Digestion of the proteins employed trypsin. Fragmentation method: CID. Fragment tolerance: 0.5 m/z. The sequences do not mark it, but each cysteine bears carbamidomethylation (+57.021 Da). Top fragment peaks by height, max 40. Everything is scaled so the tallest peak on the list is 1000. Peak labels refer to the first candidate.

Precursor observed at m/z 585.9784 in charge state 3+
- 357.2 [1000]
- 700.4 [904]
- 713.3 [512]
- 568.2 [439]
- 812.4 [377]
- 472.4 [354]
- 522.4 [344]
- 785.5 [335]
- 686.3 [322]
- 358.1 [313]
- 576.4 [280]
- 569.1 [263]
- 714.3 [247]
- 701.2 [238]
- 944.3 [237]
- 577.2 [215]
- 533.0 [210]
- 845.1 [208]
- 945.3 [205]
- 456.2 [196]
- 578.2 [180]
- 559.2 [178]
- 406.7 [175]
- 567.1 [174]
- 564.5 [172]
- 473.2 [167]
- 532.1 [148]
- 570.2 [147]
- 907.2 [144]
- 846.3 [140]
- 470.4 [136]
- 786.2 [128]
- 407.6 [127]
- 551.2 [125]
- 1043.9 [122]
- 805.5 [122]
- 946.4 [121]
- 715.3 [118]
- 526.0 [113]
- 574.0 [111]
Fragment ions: 357.2 [y(3)+], 358.1 [y(3)+ iso1], 406.7 [y(7)++], 456.2 [y(8)++], 472.4 [b(9)++], 522.4 [b(10)++], 532.1 [b(5)+], 700.4 [b(13)++], 713.3 [y(6)+], 714.3 [y(6)+ iso1], 785.5 [y(14)++], 805.5 [b(15)++], 812.4 [y(7)+], 845.1 [b(8)+], 846.3 [b(8)+ iso1], 944.3 [b(9)+]
Candidates:
1. DADMVIEAVVENIPLK | 90%
Modifications: none; Molecular formula: C77H130N18O26S; Mass error: +0.5 ppm; Explained intensity: 56%; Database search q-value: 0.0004; Order not fixed by the main ion series: D1-A2, D3-V5, I6-A8, E11-I13, P14-L15